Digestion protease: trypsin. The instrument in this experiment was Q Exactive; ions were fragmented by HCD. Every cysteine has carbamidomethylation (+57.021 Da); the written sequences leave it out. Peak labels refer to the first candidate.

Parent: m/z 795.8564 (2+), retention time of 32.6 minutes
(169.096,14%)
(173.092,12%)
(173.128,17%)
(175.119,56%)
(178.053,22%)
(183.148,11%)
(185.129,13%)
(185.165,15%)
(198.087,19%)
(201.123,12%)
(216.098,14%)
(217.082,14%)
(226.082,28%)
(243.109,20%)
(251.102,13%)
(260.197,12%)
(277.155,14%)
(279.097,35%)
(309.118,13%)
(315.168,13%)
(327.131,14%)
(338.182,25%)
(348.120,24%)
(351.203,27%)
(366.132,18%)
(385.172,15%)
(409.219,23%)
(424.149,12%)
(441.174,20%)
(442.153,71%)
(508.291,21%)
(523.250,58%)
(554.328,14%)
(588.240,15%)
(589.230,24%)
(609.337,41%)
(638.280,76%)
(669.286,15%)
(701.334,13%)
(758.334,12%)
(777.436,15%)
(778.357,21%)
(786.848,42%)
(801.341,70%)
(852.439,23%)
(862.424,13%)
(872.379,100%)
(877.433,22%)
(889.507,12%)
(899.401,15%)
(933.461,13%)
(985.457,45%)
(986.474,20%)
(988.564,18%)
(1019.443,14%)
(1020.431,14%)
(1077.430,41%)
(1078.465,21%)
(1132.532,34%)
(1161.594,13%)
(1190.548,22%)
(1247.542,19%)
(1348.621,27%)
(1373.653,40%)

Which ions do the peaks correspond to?
m/z 872.379: y8
m/z 638.280: y6
m/z 442.153: b4-NH3
m/z 801.341: y7
m/z 523.250: y5
m/z 985.457: y9
m/z 786.848: precursor-H2O²⁺
m/z 279.097: int YN[Deamidated]
m/z 1132.532: y10
m/z 226.082: b2-NH3
m/z 351.203: y3
m/z 589.230: b5-NH3
m/z 441.174: b4-H2O
m/z 243.109: b2
m/z 198.087: int NT-H2O
m/z 588.240: b5-H2O
m/z 327.131: b3-NH3
m/z 277.155: y2-NH3
m/z 216.098: int NT
m/z 217.082: int TD
m/z 701.334: b6-H2O
m/z 185.129: int LA
m/z 251.102: int YN[Deamidated]-CO

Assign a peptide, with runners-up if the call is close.
QNTDFLAYN[Deamidated]GDGFK
Match confidence: 0.99
Could also be: none

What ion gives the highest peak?
The signal at m/z 872.379 corresponds to y8, namely the last 8 residues (AYNGDGFK), charge 1+.

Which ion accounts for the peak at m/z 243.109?
The peak at m/z 243.109 belongs to b2, i.e. the first 2 residues (QN), charge 1+.

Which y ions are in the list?
y3, y5, y6, y7, y8, y9 and y10.